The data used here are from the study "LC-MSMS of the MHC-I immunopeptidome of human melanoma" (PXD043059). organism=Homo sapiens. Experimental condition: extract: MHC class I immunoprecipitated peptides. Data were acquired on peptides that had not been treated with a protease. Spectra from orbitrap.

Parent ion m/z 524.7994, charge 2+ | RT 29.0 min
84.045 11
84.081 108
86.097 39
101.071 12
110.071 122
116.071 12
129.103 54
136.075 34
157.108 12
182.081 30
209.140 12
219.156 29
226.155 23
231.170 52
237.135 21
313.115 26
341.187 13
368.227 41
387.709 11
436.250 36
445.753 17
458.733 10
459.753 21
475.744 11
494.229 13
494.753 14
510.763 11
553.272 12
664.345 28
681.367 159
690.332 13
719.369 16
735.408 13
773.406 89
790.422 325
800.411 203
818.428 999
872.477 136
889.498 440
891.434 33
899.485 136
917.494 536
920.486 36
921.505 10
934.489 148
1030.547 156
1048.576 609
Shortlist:
  KPRSPDHVL (0.99)
Modified residues: none; Chemical formula: C46H77N15O13; Theoretical neutral mass: 1047.5825 Da; Intensity explained: 61%; Source protein: Microtubule-actin cross-linking factor 1, isoforms 1/2/3/4/5 (MACF1, Q9UPN3); Protein positions: 859-867; Taxon: Homo sapiens; Order not shown by the fragments: R3-D6
Explained peaks: 84.081 is K-NH3 immonium; 86.097 is L/I immonium; 110.071 is H immonium; 209.140 is HV-CO internal; 226.155 is b2; 231.170 is y2; 237.135 is HV internal; 341.187 is b6²⁺; 368.227 is y3; 553.272 is PRSPD internal; 664.345 is b6-NH3; 681.367 is b6; 690.332 is PRSPDH internal; 800.411 is b7-H2O; 818.428 is b7; 889.498 is a8; 899.485 is b8-H2O; 917.494 is b8; 920.486 is y8